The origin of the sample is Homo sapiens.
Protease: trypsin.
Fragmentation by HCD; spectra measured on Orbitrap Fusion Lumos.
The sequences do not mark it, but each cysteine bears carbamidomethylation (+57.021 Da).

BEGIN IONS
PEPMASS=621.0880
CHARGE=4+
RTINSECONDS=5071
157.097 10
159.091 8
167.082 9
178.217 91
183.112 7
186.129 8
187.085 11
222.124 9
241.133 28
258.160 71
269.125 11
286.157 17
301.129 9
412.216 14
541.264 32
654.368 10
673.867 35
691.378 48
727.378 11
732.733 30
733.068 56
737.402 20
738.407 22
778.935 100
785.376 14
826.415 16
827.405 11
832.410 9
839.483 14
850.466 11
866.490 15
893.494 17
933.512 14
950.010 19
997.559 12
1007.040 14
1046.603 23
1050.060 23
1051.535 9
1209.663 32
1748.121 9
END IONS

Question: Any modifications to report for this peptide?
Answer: Affirmative: a diglycine remnant of ubiquitin on K14.

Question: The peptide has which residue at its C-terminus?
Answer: Lysine, symbol K.

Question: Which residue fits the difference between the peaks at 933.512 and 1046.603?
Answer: The difference is 113.091, which corresponds to leucine or isoleucine (L/I), residue mass 113.084.

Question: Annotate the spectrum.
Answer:
y6 691.378
y7 +K[+114.0429] 933.512
y8 +L 1046.603
y9 +Y 1209.663
y10 2+ +H 673.867
y12 2+ +PL 778.935
y15 2+ +NEV 950.010
y17 2+ +SL 1050.060
y18 3+ +P 732.733
b2 +WV 286.157
b7 826.415
y16-H2O 2+ 997.559
a2 258.160
int HY 301.129
int PSLN 412.216
int PSLNE 541.264
int PLHYLK[+114.0429] 866.490
imm. W 159.091
y18 3+ isotope 733.068

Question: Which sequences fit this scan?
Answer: WVPSLNEVPLHYLK[+114.0429]PNSFVK (99%)